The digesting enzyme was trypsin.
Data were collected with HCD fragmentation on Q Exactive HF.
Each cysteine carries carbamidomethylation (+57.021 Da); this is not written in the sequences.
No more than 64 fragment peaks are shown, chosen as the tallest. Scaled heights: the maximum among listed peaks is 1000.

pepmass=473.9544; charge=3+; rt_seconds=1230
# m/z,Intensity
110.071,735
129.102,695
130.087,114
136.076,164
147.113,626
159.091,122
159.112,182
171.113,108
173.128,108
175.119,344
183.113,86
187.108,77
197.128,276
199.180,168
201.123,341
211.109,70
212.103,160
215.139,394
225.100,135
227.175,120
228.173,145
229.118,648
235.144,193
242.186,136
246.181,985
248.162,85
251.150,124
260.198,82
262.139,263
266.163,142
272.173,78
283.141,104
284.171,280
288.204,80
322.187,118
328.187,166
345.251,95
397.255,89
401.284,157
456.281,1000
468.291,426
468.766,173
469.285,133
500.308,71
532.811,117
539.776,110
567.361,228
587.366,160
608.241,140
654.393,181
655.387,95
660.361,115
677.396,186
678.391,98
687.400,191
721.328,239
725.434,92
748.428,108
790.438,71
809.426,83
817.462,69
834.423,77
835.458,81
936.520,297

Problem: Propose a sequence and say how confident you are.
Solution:
  ELLKPNASVALHK | 90%

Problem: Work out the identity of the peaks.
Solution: {"y(1)": 147.113, "y(2)": 284.171, "y(3)": 397.255, "y(4)": 468.291, "y(5)": 567.361, "y(6)": 654.393, "y(7)": 725.434, "y(9)": 936.520, "y(9)(2+)": 468.766, "y(10)(2+)": 532.811, "y(1)-H2O": 129.102, "y(1)-NH3": 130.087, "y(2)-H2O": 266.163, "b(6)-H2O": 677.396, "b(7)-H2O": 748.428, "b(8)-H2O": 835.458, "a(2)": 215.139, "internal PNA": 283.141, "internal ALH": 322.187, "imm(H)": 110.071}

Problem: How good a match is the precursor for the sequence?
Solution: Since the calculated m/z is 473.9488, the error works out to +11.8 ppm.